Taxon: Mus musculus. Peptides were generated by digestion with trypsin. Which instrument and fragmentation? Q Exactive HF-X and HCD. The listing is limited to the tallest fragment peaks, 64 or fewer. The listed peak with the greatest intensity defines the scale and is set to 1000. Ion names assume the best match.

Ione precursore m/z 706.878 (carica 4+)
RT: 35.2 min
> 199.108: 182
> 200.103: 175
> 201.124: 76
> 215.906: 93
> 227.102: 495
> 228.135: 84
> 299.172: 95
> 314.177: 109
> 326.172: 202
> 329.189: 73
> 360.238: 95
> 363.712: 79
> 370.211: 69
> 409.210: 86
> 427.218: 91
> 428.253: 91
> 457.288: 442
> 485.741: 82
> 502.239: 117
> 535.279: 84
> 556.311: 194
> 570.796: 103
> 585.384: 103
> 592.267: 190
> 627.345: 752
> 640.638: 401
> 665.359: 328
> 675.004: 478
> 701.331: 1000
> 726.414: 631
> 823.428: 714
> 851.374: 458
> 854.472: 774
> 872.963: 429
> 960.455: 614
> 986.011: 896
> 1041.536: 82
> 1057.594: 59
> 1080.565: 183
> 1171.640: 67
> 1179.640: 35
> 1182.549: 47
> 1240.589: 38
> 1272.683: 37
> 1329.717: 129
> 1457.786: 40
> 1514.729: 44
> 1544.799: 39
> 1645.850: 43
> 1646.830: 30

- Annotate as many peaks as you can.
  199.108 (internal PE-CO), 200.103 (internal AQ), 201.124 (internal VT), 227.102 (internal PE), 228.135 (internal VQ), 299.172 (internal VAQ), 314.177 (b6^2+), 326.172 (internal PEV), 360.238 (y3), 363.712 (b7^2+), 370.211 (internal VAQA), 427.218 (internal PEVT), 428.253 (b4), 457.288 (y4), 556.311 (b5), 585.384 (y5), 627.345 (b6), 665.359 (y12^2+), 726.414 (b7), 823.428 (y15^2+), 854.472 (b8), 872.963 (y16^2+), 986.011 (y18^2+), 1041.536 (y19-NH3^2+), 1057.594 (y9), 1080.565 (b10), 1171.640 (y10), 1179.640 (b11), 1272.683 (y11), 1329.717 (y12), 1457.786 (y13), 1544.799 (y14), 1645.850 (y15)

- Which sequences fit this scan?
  {"KEVAQAVQPEVTSQGTNITEEKPGRK": "high, 99%"}

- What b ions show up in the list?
  b4, b5, b6, b7, b8, b10 and b11.

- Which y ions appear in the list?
  y3, y4, y5, y9, y10, y11, y12, y13, y14, y15, y16 and y18.

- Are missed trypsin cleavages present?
  The enzyme failed to cut after K1 and R25, giving a count of 2.